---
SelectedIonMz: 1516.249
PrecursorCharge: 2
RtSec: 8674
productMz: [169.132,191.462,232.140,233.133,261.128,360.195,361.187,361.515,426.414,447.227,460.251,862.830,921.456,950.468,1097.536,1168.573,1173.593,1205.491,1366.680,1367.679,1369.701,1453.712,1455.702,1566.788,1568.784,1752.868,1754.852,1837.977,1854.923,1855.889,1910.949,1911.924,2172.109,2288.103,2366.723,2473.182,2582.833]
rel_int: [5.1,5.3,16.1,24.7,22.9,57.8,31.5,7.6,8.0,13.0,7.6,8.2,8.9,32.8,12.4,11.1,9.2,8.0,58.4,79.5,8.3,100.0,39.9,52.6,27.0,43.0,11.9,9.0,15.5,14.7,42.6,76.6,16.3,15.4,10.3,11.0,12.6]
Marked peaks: y13 (1453.71) | y12 M+1 (1367.68) | y12 (1366.68) | b3 (360.20) | y14 (1566.79) | y15 (1752.87) | y17 (1910.95) | y8 (950.47) | y3 (361.19) | a2 (233.13) | b2 (261.13) | y2 (232.14) | b4 (447.23) | y9 (1097.54) | y10 (1168.57) | y4 (460.25)
Peptide call: M(ox)IVSIDADFLGTWISPTAFTNQFVEGR (prob. 99%)
Theoretical neutral mass: 3030.4797 Da | Matched intensity: 65% | Bonds covered: 14 of 26 | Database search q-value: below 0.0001 | From protein: Molybdopterin oxidoreductase (B9G79_10835, A0A1Z3N9A3) | Protein positions: 262-288 | Neutral mass: 3030.483 Da

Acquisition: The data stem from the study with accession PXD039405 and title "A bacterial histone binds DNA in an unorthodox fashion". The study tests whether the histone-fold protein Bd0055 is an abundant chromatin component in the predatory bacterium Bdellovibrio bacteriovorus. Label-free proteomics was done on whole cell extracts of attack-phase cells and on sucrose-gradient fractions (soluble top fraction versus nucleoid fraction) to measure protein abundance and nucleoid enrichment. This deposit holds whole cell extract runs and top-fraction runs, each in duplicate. The sample: organism: Bdellovibrio bacteriovorus; material: cells; extract: whole cell extract; method: Q Exactive, HCD, 120 min gradient. The digestion used trypsin. Fragmented by HCD.